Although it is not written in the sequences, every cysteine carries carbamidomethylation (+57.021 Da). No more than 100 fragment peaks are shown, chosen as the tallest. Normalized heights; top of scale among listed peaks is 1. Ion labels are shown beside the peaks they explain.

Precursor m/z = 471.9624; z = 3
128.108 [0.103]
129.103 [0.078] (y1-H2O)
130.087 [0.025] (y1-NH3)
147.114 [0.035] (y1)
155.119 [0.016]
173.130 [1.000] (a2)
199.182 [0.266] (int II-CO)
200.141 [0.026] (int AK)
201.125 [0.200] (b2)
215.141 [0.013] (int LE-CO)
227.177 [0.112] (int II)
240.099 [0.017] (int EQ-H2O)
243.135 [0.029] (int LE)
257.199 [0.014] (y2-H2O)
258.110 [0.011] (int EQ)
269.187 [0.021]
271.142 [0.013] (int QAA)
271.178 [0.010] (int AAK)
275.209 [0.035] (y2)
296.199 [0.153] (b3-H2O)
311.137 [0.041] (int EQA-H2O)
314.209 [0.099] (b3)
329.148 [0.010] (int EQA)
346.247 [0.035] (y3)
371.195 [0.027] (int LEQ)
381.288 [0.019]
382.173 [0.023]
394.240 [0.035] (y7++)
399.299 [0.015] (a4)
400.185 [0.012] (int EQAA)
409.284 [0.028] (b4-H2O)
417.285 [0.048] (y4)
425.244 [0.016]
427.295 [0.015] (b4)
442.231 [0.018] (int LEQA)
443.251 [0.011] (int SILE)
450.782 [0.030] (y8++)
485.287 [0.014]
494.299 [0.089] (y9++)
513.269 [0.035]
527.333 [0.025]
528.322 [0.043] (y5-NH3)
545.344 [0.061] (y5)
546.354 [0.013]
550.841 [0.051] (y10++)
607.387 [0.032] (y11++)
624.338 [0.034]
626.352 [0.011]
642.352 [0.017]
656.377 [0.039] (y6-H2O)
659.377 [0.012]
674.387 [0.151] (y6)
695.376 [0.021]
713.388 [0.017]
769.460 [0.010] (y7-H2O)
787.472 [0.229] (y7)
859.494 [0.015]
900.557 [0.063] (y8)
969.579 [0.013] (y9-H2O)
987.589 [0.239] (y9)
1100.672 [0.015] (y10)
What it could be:
  SIILSILEQAAKK - 0.99
Modifications: none
Monoisotopic mass: 1412.8603 Da
Error: +3.6 ppm
Residues the ladder does not order: S1-I2

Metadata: Sampled organism(s): Homo sapiens. Fragmented using HCD.